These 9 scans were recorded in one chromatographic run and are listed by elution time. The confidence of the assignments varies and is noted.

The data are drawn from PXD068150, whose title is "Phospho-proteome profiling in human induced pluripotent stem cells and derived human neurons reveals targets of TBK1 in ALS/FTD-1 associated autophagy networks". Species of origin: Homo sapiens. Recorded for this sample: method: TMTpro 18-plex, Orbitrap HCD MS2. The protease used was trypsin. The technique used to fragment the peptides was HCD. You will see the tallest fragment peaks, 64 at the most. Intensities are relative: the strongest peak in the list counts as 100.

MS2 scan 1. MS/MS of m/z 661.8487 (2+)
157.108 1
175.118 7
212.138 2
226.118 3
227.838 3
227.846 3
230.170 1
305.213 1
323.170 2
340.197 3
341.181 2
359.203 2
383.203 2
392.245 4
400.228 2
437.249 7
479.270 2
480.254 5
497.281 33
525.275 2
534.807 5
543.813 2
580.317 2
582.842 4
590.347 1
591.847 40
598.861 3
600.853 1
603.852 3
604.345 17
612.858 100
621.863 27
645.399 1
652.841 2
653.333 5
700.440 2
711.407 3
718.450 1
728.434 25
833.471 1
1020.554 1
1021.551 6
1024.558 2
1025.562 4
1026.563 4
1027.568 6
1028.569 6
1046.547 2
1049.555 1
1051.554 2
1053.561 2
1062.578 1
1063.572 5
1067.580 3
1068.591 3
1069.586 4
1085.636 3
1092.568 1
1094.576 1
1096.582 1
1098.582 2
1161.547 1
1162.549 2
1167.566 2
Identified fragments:
* 612.858 = p-H3PO4++
* 497.281 = y4+
* 728.434 = b4-H3PO4+
* 175.118 = y1+
* 480.254 = y4-NH3+
* 653.333 = p-NH3++
* 392.245 = b1+
* 226.118 = internal PQ
* 580.317 = y5-H3PO4+
* 383.203 = y3-NH3+
* 479.270 = y4-H2O+
* 323.170 = internal PPQ
* 400.228 = y3+
* 652.841 = p-H2O++
* 645.399 = b3+
* 305.213 = intact tag
* 833.471 = y7-H3PO4+
* 157.108 = y1-H2O+
Best hit: [TMTpro]-SPRT[Phospho]PPQR
Chance of being right: 0.99

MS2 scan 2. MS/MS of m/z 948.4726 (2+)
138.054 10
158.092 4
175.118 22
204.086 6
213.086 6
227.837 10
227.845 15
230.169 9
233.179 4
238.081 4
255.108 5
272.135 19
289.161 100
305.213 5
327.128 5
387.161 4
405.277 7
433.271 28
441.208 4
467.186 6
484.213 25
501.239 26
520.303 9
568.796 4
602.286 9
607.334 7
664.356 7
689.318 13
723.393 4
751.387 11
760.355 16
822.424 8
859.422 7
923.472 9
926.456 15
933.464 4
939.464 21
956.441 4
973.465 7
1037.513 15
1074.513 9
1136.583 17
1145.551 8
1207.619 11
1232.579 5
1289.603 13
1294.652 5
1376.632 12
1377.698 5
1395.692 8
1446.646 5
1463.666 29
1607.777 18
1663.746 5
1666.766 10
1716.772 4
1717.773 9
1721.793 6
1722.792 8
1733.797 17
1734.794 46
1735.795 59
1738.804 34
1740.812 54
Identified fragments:
* 289.161 = y2+
* 1463.666 = y15+
* 433.271 = b1+
* 501.239 = y4+
* 484.213 = y4-NH3+
* 175.118 = y1+
* 939.464 = p-H2O++
* 272.135 = y2-NH3+
* 1607.777 = b14+
* 1136.583 = b9+
* 760.355 = y7+
* 1037.513 = b8+
* 689.318 = y6+
* 1289.603 = y13+
* 1376.632 = y14+
* 1207.619 = b10+
* 751.387 = b5+
* 520.303 = b2+
* 602.286 = y5+
* 923.472 = b7+
* 1074.513 = y10+
* 822.424 = b6+
* 1145.551 = y11+
* 1395.692 = b12+
* 405.277 = a1+
* 859.422 = y8+
* 607.334 = b3+
* 973.465 = y9+
* 664.356 = b4+
* 213.086 = internal PD
* 1377.698 = b12-H2O+
* 305.213 = intact tag
* 327.128 = internal PDN
* 1232.579 = y12+
* 1294.652 = b11+
* 1446.646 = y15-NH3+
* 723.393 = a5+
* 956.441 = y9-NH3+
* 387.161 = y3-NH3+
* 158.092 = y1-NH3+
Best hit: [TMTpro]-QSSGSATNVASTPDNR
Chance of being right: 0.99

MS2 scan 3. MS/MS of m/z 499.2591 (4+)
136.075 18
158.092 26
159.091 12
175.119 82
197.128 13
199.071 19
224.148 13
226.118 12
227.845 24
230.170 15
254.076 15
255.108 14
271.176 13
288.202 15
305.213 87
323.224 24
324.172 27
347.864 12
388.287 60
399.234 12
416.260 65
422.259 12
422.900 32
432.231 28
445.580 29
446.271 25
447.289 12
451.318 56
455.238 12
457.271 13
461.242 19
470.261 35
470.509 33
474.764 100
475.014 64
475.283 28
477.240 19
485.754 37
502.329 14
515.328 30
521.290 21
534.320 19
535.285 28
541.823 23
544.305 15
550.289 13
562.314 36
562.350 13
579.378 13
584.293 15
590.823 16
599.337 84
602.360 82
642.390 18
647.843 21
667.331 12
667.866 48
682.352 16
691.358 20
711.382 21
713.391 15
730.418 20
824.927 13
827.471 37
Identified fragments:
* 474.764 = p-H3PO4++++
* 305.213 = intact tag
* 599.337 = y10++
* 175.119 = y1+
* 602.360 = y5+
* 416.260 = y3+
* 475.014 = p-H3PO4++++ isotope
* 667.866 = y11++
* 485.754 = b6-H3PO4++
* 827.471 = y7+
* 562.314 = b3-H3PO4+
* 515.328 = y4+
* 445.580 = y11+++
* 475.283 = b2-H3PO4+
* 535.285 = b7-H3PO4++
* 158.092 = y1-NH3+
* 541.823 = y9++
* 647.843 = b9-H3PO4++
* 711.382 = y12++
* 691.358 = b10-H3PO4++
* 730.418 = y6+
* 590.823 = y10-NH3++
* 288.202 = y2+
* 713.391 = y6-NH3+
* 271.176 = y2-NH3+
* 197.128 = internal VP
* 399.234 = y3-NH3+
* 226.118 = internal PQ
Best hit: [TMTpro]-S[Phospho]TSHDRVPQSVQIR
Chance of being right: 0.80
Close rivals: [TMTpro]-ST[Phospho]SHDRVPQSVQIR, probability 0.10
Too few site-determining ions to place the modification firmly.

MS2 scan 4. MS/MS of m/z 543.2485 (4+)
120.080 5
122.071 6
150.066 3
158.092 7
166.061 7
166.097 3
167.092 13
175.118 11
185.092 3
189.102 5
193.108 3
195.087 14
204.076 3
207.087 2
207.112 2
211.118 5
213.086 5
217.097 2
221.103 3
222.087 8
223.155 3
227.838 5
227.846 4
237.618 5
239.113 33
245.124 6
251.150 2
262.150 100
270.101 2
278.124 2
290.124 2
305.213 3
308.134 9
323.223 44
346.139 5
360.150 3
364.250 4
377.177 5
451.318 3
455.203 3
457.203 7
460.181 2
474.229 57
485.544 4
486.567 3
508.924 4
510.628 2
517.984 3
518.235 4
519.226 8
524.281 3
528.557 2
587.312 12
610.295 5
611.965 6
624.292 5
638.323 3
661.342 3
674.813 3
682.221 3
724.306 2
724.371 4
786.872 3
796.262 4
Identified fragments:
* 262.150 = y2+
* 474.229 = y4+
* 587.312 = y5+
* 175.118 = y1+
* 158.092 = y1-NH3+
* 457.203 = y4-NH3+
* 245.124 = y2-NH3+
* 237.618 = y4++
* 377.177 = y3+
* 120.080 = Imm-F
* 213.086 = internal PD
* 724.371 = y6+
* 305.213 = intact tag
* 185.092 = internal PD-CO
* 223.155 = internal HL-CO
* 360.150 = y3-NH3+
* 674.813 = b9-H3PO4++
* 528.557 = b10+++
* 251.150 = internal HL
Best hit: [TMTpro]-THSFENVS[Phospho]C[Carbamidomethyl]HLPDSR
Chance of being right: 0.55
Close rivals: [TMTpro]-T[Phospho]HSFENVSC[Carbamidomethyl]HLPDSR, probability 0.20; [TMTpro]-THS[Phospho]FENVSC[Carbamidomethyl]HLPDSR, probability 0.15
Too few site-determining ions to place the modification firmly.

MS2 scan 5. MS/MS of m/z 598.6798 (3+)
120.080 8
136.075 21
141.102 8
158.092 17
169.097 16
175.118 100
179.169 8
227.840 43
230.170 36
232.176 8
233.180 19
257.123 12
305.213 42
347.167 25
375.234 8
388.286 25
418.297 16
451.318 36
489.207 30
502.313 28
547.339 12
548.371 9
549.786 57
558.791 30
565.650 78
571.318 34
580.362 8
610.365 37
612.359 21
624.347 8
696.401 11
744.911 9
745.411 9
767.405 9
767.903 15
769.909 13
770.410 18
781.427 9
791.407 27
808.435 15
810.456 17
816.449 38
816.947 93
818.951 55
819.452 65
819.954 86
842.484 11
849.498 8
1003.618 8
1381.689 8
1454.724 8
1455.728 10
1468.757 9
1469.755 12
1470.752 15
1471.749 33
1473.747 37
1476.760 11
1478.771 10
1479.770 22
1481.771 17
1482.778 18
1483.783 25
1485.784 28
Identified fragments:
* 175.118 = y1+
* 305.213 = intact tag
* 571.318 = y5+
* 502.313 = y6++
* 791.407 = b4+
* 612.359 = b5++
* 158.092 = y1-NH3+
* 810.456 = b9++
* 418.297 = b1+
* 547.339 = b2+
* 696.401 = b7++
* 1003.618 = y6+
* 624.347 = y8++
Best hit: [TMTpro]-LEEDK[TMTpro]PAVER
Chance of being right: 0.99

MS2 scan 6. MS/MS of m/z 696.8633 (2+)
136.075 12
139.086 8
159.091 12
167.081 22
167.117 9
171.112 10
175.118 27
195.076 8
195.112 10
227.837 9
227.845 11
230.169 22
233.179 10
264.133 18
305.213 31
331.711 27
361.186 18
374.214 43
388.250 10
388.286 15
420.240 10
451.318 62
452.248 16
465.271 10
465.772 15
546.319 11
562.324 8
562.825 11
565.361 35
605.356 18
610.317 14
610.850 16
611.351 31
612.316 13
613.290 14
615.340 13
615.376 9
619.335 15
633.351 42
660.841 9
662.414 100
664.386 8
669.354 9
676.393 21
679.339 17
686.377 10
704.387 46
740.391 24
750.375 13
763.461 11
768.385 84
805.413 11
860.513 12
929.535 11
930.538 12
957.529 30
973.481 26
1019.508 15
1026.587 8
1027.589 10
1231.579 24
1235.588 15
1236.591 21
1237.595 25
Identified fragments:
* 374.214 = y3+
* 305.213 = intact tag
* 175.118 = y1+
* 973.481 = y8+
* 1019.508 = b6+
* 619.335 = b3+
* 159.091 = Imm-W
* 805.413 = b4+
* 420.240 = b1+
Best hit: [TMTpro]-DQAWVDAQR
Chance of being right: 0.90

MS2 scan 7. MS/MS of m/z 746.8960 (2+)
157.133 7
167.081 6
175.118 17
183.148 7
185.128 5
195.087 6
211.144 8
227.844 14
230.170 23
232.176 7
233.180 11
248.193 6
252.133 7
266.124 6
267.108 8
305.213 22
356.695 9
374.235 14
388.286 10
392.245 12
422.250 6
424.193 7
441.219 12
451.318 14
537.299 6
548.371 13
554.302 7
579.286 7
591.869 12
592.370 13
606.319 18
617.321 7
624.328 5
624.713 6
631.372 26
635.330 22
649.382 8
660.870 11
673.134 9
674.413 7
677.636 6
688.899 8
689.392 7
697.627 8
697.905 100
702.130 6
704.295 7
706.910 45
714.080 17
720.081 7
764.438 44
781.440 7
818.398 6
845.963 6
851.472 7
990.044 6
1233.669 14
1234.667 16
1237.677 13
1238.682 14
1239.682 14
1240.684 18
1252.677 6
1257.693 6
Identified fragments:
* 697.905 = p-H3PO4++
* 764.438 = y6+
* 631.372 = b4-H3PO4+
* 305.213 = intact tag
* 175.118 = y1+
* 441.219 = y3+
* 392.245 = b1+
* 554.302 = y4+
* 424.193 = y3-NH3+
Best hit: [TMTpro]-SLGS[Phospho]PLLHER
Chance of being right: 0.70
Close rivals: [TMTpro]-S[Phospho]LGSPLLHER, probability 0.30
Too few site-determining ions to place the modification firmly.

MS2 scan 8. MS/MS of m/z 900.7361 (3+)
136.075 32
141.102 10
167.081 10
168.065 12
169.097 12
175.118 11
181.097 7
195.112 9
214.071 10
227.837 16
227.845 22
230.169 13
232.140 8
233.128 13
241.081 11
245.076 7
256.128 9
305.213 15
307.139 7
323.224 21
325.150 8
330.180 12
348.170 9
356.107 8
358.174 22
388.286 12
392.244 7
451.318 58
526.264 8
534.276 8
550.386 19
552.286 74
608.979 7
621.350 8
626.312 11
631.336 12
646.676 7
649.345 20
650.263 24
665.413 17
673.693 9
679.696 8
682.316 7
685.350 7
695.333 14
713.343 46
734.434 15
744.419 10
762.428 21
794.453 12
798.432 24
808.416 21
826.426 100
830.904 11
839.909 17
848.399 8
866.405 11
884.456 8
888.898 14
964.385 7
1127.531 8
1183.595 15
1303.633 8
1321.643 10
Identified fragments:
* 826.426 = b5+
* 552.286 = y6-H3PO4+
* 713.343 = b4+
* 136.075 = Imm-Y
* 650.263 = y6+
* 798.432 = a5+
* 358.174 = internal PPY
* 808.416 = b5-H2O+
* 762.428 = b5-CH4SO+
* 649.345 = b4-CH4SO+
* 1183.595 = b8+
* 305.213 = intact tag
* 695.333 = b4-H2O+
* 888.898 = y18-H3PO4++
* 626.312 = b3+
* 175.118 = y1+
* 256.128 = internal PAS
* 526.264 = internal PPYPA
* 232.140 = y2+
* 964.385 = y10-H3PO4+
* 392.244 = b1+
* 685.350 = a4+
Best hit: [TMTpro]-SM[Oxidation]SSIPPYPASSLASSS[Phospho]PPGS[Phospho]GR
Chance of being right: 0.65
Close rivals: [TMTpro]-SM[Oxidation]SSIPPYPASSLAS[Phospho]SSPPGS[Phospho]GR, probability 0.10; [TMTpro]-SM[Oxidation]SSIPPYPASSLASS[Phospho]SPPGS[Phospho]GR, probability 0.10
Too few site-determining ions to place the modification firmly.

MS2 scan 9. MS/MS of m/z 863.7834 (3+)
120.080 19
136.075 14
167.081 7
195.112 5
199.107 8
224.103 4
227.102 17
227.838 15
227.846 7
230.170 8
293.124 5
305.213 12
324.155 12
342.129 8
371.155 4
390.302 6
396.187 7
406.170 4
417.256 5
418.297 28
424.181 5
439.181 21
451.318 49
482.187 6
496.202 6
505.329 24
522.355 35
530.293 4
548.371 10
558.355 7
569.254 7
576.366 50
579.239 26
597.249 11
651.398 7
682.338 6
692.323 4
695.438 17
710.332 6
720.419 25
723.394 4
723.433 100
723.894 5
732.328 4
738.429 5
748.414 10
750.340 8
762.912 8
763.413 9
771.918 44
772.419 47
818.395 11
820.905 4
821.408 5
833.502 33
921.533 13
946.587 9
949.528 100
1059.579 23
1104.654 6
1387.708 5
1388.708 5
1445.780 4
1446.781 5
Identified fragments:
* 723.433 = b4+
* 949.528 = b6+
* 576.366 = b3+
* 451.318 = y1+
* 772.419 = y12-H3PO4++ isotope
* 771.918 = y12-H3PO4++
* 522.355 = y2+
* 833.502 = y5-H3PO4+
* 418.297 = b1+
* 720.419 = y4-H3PO4+
* 505.329 = b2+
* 439.181 = internal PPED
* 120.080 = Imm-F
* 695.438 = a4+
* 227.102 = internal PE
* 921.533 = a6+
* 324.155 = internal PEP
* 305.213 = intact tag
* 597.249 = internal PPEDGT
* 818.395 = y4+
* 548.371 = a3+
* 946.587 = y6-H3PO4+
* 342.129 = internal PED
* 199.107 = internal PE-CO
* 558.355 = b3-H2O+
* 651.398 = y3+
* 390.302 = a1+
* 1104.654 = y8-H3PO4+
* 496.202 = internal PPEDG
* 1446.781 = y11-H3PO4+ isotope
* 417.256 = y5-H3PO4++
* 1388.708 = b10+ isotope
* 195.112 = internal PP
* 723.894 = y11-H3PO4++ isotope
* 821.408 = y12++ isotope
* 1387.708 = b10+
* 820.905 = y12++
* 1445.780 = y11-H3PO4+
* 723.394 = y11-H3PO4++
Best hit: [TMTpro]-LSAFPEPPEDGTLLS[Phospho]EAK[TMTpro]
Chance of being right: 0.99